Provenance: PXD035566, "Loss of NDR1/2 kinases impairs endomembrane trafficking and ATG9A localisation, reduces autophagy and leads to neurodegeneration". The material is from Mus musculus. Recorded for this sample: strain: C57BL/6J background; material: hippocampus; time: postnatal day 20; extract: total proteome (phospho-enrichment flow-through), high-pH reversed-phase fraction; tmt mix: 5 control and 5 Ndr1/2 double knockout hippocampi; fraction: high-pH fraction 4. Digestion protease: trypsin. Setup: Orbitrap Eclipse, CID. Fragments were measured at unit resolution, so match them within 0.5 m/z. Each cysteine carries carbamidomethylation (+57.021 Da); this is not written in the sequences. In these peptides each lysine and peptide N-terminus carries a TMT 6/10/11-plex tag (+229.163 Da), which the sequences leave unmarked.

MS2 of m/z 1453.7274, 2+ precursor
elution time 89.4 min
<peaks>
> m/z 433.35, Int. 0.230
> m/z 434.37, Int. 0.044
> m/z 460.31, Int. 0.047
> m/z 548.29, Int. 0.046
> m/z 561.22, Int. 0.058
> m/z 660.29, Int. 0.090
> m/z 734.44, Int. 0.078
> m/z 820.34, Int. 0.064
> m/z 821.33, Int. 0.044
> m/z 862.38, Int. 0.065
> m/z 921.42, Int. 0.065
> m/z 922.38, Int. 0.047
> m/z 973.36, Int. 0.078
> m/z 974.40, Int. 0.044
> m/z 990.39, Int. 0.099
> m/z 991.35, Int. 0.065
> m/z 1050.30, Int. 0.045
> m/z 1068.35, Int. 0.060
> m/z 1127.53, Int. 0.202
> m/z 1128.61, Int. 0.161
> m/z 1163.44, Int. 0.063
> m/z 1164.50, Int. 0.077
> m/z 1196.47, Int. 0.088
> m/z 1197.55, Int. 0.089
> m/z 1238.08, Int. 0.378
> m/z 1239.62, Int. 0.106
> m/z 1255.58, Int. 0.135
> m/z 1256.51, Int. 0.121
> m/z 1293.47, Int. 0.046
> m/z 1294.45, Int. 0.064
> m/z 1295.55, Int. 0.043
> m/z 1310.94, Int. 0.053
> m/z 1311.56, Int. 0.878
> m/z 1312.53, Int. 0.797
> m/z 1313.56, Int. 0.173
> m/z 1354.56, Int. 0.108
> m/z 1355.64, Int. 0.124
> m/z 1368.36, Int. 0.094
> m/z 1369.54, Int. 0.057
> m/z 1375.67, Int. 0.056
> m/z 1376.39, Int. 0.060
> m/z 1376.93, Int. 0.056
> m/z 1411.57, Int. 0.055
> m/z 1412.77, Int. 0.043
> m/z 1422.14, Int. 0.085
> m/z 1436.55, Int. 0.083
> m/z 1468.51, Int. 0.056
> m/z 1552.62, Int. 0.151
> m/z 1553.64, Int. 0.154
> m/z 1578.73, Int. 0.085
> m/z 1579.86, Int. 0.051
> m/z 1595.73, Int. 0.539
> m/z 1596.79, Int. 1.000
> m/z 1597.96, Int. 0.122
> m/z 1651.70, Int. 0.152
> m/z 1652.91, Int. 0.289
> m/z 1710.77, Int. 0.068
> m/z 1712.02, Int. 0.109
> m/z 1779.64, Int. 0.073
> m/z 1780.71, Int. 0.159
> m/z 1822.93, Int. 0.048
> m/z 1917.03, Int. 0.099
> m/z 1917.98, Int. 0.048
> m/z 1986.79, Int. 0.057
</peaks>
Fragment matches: 433.35 (y(2)), 548.29 (y(3)), 862.38 (y(5)), 990.39 (y(6)), 1127.53 (y(7)), 1255.58 (y(8)), 1354.56 (y(9)), 1595.73 (y(12)), 1710.77 (y(13)), 460.31 (b(2)), 561.22 (b(3)), 660.29 (b(4)), 820.34 (b(5)), 921.42 (b(6)), 1068.35 (b(7)), 1196.47 (b(8)), 1311.56 (b(9)), 1552.62 (b(12)), 1651.70 (b(13)), 1779.64 (b(14)), 1917.03 (b(15)), 1238.08 (b(19)^2), 973.36 (y(6)-NH3), 1578.73 (y(12)-NH3), 1164.50 (y(18)-H2O^2), 1050.30 (b(7)-H2O), 1293.47 (b(9)-H2O), 1294.45 (b(9)-NH3), 1411.57 (a(11)), 434.37 (y(2) isotope), 922.38 (b(6) isotope), 974.40 (y(6)-NH3 isotope), 991.35 (y(6) isotope), 1128.61 (y(7) isotope), 1256.51 (y(8) isotope), 1295.55 (b(9)-NH3 isotope), 1312.53 (b(9) isotope), 1553.64 (b(12) isotope), 1579.86 (y(12)-NH3 isotope), 1917.98 (b(15) isotope)
Sequence: TETVCTFQDGALVQHQQWDGK (99%)
Modifications: only the fixed ones
Molecular formula: C121[13C]8H198N32[15N]2O40S
Error: -1.1 ppm
Intensity explained: 65%
Cleavages seen: 15 of 20
Protein: Fatty acid-binding protein 5 (Fabp5, Q05816)
Position in protein: 83-103
Precursor neutral mass: 2905.440 Da
Stretches of unproven order: T1-E2, G10-L12, Q17-W18, G20-K21